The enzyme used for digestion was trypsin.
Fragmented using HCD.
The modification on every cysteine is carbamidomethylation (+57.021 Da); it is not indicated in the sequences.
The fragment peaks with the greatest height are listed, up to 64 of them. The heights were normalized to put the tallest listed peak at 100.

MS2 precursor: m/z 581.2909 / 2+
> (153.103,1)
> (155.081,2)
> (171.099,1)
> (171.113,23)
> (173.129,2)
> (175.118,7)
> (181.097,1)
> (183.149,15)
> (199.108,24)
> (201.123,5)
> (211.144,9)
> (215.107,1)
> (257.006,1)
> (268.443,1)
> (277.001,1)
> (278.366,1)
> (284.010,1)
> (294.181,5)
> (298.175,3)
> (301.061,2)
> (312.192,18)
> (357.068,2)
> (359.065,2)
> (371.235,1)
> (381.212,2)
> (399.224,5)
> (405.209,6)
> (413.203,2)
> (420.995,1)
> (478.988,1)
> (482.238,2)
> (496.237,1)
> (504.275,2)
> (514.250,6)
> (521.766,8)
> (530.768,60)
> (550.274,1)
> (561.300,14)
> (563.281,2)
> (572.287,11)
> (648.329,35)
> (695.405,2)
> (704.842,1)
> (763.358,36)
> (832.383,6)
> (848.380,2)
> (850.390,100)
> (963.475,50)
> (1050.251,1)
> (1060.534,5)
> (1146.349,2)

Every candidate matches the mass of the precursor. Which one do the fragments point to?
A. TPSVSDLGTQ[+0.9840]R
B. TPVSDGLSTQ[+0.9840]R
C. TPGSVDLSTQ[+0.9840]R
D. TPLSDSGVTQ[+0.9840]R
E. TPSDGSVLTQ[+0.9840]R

TPLSDSGVTQ[+0.9840]R, labeled D. Matched b and y ions by option: 7 for A, 8 for B, 7 for C, 15 for D and 8 for E.

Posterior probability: 0.99
Assigned peaks: 175.118 is y1, 405.209 is y3, 504.275 is y4, 561.300 is y5, 648.329 is y6, 763.358 is y7, 850.390 is y8, 963.475 is y9, 482.238 is y9++, 1060.534 is y10, 530.768 is y10++, 199.108 is b2, 312.192 is b3, 399.224 is b4, 514.250 is b5, 832.383 is y8-H2O, 521.766 is y10-H2O++, 181.097 is b2-H2O, 294.181 is b3-H2O, 381.212 is b4-H2O, 496.237 is b5-H2O, 171.113 is a2, 572.287 is precursor-H2O++, 173.129 is int(LS-CO), 183.149 is int(PL-CO), 201.123 is int(LS), 211.144 is int(PL), 298.175 is int(PLS), 413.203 is int(PLSD)